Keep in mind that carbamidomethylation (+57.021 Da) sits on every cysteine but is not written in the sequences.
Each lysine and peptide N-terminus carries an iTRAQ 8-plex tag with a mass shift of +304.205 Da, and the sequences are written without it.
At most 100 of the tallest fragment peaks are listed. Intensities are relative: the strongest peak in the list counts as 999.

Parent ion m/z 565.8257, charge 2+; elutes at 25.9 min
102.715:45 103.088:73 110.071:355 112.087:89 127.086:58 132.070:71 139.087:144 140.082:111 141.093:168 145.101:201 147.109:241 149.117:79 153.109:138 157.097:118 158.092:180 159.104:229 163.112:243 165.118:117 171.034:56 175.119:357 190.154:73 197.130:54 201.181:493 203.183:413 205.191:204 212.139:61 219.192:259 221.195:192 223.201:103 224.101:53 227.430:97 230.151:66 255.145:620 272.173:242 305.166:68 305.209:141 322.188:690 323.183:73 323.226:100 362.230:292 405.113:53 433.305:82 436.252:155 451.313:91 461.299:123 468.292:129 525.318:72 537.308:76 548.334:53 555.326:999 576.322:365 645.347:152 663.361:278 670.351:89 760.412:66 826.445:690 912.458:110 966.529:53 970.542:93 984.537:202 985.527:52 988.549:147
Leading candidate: GVDSPVPR
Assignment confidence: very strong, 99%
Mods: only the fixed ones; Molecular formula: C42[13C]7H83N14[15N]O15; Mass error: -2.6 ppm; Explained intensity: 36%; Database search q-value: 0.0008; Residues whose order the peaks leave open: none
Peak labels: 555.326: y5, 255.145: y2-NH3, 576.322: b3, 175.119: y1, 362.230: b1, 663.361: b4, 272.173: y2, 158.092: y1-NH3, 645.347: b4-H2O, 468.292: y4, 461.299: b2, 112.087: imm R-NH3, 670.351: y6, 433.305: a2, 537.308: y5-H2O, 760.412: b5, 548.334: a3

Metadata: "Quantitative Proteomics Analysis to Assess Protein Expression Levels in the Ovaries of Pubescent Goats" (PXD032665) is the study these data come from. Origin (species): Capra hircus. Sample conditions: strain: Anhui white goat; material: ovary; itraq mix: prepubertal and pubertal ovaries. The sample was digested using trypsin. Instrument of acquisition: Q Exactive HF.